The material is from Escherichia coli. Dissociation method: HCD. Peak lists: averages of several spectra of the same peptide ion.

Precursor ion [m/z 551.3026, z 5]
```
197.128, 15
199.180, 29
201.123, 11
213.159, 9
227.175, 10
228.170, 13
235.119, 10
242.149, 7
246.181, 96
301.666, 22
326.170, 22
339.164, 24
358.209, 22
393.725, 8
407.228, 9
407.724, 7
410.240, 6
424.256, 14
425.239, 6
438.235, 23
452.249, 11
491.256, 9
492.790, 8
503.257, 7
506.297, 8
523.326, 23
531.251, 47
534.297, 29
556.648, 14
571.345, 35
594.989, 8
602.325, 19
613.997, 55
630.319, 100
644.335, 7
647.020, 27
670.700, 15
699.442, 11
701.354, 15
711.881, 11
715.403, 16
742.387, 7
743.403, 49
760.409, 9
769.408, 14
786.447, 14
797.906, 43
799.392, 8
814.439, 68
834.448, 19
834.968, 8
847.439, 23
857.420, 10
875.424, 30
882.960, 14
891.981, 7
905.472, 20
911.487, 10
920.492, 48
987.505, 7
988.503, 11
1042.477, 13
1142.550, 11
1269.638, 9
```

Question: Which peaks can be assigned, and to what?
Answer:
246.181	y2
571.345	y5
699.442	y6
492.790	y9++
556.648	y15+++
891.981	y16++
594.989	y16+++
920.492	y17++
613.997	y17+++
647.020	y18+++
670.700	y19+++
531.251	b5
630.319	b6
743.403	b7
814.439	b8
407.724	b8++
760.409	b22+++
228.170	y2-H2O
911.487	y17-H2O++
503.257	a5
602.325	a6
715.403	a7
786.447	a8
199.180	internal-IL-CO
213.159	internal-VL
227.175	internal-IL
326.170	internal-PLD
425.239	internal-PLDV

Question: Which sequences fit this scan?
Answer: {"STRGEVLAVGN(+0.98)GRILEN(+0.98)GEVKPLDVK": "very high"}

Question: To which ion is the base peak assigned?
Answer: m/z 630.319 is labelled b6, which refers to the first 6 residues (STRGEV), charge 1+.

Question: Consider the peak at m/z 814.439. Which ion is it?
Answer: mz=814.439; ion=b8; description=the first 8 residues (STRGEVLA), charge 1+

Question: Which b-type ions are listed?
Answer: b5, b6, b7, b8 and b22.